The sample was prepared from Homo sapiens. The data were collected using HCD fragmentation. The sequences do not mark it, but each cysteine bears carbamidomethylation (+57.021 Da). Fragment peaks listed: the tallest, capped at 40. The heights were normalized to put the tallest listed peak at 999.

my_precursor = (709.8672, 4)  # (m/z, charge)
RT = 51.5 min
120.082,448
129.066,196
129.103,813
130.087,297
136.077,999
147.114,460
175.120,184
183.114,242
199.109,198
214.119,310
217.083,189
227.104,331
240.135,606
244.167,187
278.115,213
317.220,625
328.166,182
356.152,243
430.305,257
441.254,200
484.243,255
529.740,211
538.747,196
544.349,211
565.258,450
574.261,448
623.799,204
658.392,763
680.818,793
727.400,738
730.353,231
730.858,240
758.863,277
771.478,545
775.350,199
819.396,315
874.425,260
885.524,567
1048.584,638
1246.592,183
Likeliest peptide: AGEATHHAVDSAVNVGVTAYNINNIGIK via the M+1 peak
Reliability: 90%
Next best: none
Molecular formula: C122H195N37O41 | Calculated mass: 2834.4311 Da | Intensity explained: 71% | Taxon: Homo sapiens | Precursor neutral mass: 2835.440 Da (M+1 peak) | Stretches of unproven order: A1-G2, E3-A8, D10-S11, V17-A19, G26-I27
Peak annotations:
mz,ion
136.08,imm. Y
129.10,y1-H2O
680.82,b14++
658.39,y6
1048.58,y9
317.22,y3
885.52,y8
771.48,y7
147.11,y1
565.26,b12-H2O++
574.26,b12++
214.12,internal VN
130.09,y1-NH3
758.86,b16++
874.43,b9
430.31,y4
730.86,b15++ isotope
730.35,b15++
278.12,internal YN
529.74,b11-H2O++
544.35,y5
623.80,b13++
775.35,b8
538.75,b11++
129.07,b2
1246.59,b13